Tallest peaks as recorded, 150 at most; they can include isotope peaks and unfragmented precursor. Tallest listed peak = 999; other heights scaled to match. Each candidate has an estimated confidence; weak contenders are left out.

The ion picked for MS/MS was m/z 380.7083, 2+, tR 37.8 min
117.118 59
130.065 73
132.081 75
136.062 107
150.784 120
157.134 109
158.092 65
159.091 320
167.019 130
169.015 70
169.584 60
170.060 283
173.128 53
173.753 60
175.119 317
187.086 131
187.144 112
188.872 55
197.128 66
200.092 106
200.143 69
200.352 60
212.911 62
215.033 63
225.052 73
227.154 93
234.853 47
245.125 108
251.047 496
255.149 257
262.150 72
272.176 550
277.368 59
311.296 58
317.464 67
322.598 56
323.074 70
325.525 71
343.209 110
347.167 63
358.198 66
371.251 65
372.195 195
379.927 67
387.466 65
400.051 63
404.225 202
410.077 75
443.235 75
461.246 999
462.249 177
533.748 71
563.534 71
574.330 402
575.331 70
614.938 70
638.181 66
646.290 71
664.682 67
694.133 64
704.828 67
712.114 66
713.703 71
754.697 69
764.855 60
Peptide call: WIGAASR
Estimated probability: 0.99
Modifications: none; Elemental formula: C34H53N11O9; Mass error: -1.0 ppm; Measured neutral mass: 759.402 Da; Residues the ladder does not order: none
Annotation: 175.119 (y1) | 262.150 (y2) | 404.225 (y4) | 461.246 (y5) | 574.330 (y6) | 158.092 (y1-NH3) | 245.125 (y2-NH3) | 443.235 (y5-H2O) | 272.176 (a2) | 372.195 (precursor-NH3²⁺) | 159.091 (Imm-W) | 462.249 (y5+i) | 575.331 (y6+i)

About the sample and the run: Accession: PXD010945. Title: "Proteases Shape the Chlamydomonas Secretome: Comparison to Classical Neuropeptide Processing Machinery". Sample species: Chlamydomonas reinhardtii. Conditions of this sample: material: soluble secretome of mating gametes; extract: SDS-PAGE gel slice, tryptic digest. For digestion, trypsin was used. The instrument was Orbitrap Fusion.